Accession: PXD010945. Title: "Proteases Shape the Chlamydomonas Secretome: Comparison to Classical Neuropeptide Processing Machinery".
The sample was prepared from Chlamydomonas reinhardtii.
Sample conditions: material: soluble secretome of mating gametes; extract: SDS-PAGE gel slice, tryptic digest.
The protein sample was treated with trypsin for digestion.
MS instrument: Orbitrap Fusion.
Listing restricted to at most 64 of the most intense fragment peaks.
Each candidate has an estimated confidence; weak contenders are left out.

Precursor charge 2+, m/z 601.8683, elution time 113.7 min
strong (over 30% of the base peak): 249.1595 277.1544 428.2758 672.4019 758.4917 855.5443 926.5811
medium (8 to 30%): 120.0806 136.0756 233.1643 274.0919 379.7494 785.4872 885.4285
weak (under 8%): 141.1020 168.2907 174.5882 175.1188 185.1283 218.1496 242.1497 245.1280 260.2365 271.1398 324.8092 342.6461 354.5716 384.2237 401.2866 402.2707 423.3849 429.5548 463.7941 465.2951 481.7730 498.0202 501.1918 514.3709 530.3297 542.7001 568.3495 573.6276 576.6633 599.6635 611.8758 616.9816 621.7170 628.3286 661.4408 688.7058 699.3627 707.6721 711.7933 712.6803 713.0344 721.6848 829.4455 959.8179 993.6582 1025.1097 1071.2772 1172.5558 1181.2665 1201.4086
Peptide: YLAPPFIILR 99%
Elemental formula: C61H95N13O12
Monoisotopic mass: 1201.7223 Da
Intensity explained: 61%
Protein: Methylthioribose-1-phosphate isomerase (CHLRE_16g673550v5, A0A2K3CVJ1)
Protein's organism: Chlamydomonas reinhardtii
Observed mass: 1201.722 Da
Fragment ions:
y1	175.1188
y3	401.2866
y4	514.3709
y5	661.4408
y6	758.4917
y6++	379.7494
y7	855.5443
y7++	428.2758
y8	926.5811
y8++	463.7941
b2	277.1544
a2	249.1595
int LA	185.1283
int PF	245.1280
int PPFII	568.3495
imm. F	120.0806
imm. Y	136.0756